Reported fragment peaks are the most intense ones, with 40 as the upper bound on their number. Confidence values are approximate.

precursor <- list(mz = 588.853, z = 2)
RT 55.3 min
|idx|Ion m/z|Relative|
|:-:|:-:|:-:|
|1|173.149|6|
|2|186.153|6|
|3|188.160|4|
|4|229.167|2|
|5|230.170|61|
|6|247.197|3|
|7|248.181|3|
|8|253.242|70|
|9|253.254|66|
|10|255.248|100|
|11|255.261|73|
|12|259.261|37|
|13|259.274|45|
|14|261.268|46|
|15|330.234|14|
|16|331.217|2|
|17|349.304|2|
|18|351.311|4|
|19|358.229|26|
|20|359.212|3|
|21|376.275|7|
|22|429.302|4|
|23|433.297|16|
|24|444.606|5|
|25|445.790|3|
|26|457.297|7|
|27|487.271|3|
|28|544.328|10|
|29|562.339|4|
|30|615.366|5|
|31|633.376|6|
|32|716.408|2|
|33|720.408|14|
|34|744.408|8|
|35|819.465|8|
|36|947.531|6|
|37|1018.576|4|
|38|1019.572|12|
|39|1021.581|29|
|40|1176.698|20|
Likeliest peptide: (+229.16)-QVSAEGK(+229.16)
Confidence: firm
Mods: a TMT 6/10/11-plex tag on the N-terminus and a TMT 6/10/11-plex tag on K7
Chemical formula: C45[13C]8H91N11[15N]2O16
Calculated mass: 1175.6916 Da
Matched intensity: 27%
Bonds covered: 6 of 6
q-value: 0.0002
Protein: Peroxiredoxin-5, mitochondrial (MGAL_10B029447, A0A8B6E4T6)
Location: 113-119
Measured neutral mass: 1175.691 Da
Identified fragments:
mz,ion
376.275,y1
433.297,y2
562.339,y3
633.376,y4
720.408,y5
358.229,b1
457.297,b2
544.328,b3
615.366,b4
744.408,b5
330.234,a1
429.302,a2
716.408,a5
1176.698,prec
230.170,cleaved tag

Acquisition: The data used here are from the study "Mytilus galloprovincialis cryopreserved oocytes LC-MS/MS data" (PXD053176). Source organism: Mytilus galloprovincialis. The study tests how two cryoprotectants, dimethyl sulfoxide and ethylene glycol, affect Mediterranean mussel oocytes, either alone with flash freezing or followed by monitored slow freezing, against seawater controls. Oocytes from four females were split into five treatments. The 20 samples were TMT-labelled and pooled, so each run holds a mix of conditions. Proteins were cut into peptides with trypsin. Mass spectrometer used: LTQ Orbitrap Elite.